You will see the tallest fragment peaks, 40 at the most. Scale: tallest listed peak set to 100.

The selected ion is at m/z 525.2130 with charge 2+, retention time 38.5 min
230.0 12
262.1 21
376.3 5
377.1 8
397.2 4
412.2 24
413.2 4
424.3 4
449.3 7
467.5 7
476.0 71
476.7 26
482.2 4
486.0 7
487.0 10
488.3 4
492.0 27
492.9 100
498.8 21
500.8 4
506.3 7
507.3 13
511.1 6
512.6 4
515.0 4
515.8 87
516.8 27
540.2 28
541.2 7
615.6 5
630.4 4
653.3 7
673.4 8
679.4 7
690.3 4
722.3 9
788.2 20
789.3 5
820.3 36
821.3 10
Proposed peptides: {"TQS(+79.97)IYDDK": 0.99}
Mods: phosphorylation on S3
Chemical formula: C41H65N10O20P
Backbone bonds with an ion: 5 of 7
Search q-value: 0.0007
Observed mass: 1048.411 Da
Residues whose order the peaks leave open: T1-Q2, D7-K8
Peak identities:
515.8	p-H2O++
476.0	p-H3PO4++
820.3	y6
540.2	y4
412.2	b4-H3PO4
262.1	y2
788.2	b6
230.0	b2
821.3	y6 isotope
722.3	y6-H3PO4
377.1	y3
541.2	y4 isotope
653.3	y5
789.3	b6 isotope
413.2	b4-H3PO4 isotope
482.2	a4
690.3	b6-H3PO4
397.2	b3

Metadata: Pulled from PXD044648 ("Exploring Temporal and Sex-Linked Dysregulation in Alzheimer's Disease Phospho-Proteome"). Taxonomy: Mus musculus. The peptides come from proteins digested with trypsin. Fragment spectra were generated by CID and measured on LTQ Orbitrap Elite. Low-resolution MS/MS; allow 0.5 m/z on fragment masses.